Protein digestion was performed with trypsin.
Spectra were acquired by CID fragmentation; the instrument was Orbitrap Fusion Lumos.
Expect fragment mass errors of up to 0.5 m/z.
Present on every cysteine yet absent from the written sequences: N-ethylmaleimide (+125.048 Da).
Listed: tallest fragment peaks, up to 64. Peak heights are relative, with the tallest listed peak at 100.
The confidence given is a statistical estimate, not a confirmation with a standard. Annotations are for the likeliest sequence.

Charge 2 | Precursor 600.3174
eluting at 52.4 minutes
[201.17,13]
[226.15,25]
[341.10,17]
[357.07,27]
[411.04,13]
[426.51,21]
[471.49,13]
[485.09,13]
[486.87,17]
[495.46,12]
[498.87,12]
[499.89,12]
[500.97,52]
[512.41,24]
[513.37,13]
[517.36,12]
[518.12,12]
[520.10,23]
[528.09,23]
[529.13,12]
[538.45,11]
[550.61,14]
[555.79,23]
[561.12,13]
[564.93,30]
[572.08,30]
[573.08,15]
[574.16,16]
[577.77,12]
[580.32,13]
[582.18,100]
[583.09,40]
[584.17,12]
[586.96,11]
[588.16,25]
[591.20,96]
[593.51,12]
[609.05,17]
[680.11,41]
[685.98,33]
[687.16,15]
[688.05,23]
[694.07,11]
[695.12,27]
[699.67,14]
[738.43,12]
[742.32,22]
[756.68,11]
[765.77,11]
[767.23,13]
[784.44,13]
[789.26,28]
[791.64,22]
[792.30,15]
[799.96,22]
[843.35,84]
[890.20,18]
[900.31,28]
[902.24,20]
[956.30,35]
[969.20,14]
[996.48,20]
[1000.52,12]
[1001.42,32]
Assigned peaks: y5 (609.05) | y6 +A (680.11) | y7 +Y (843.35) | y8 +I (956.30) | b4 (357.07) | b5 +Y (520.10)
Sequence: GSVIYADLAYK [98%]
Modified residues: none | Formula: C56H86N12O17 | Monoisotopic mass: 1198.6234 Da | Share of listed intensity explained: 16% | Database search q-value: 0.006 | Neutral mass: 1198.620 Da | Stretches of unproven order: G1-V3, D7-K11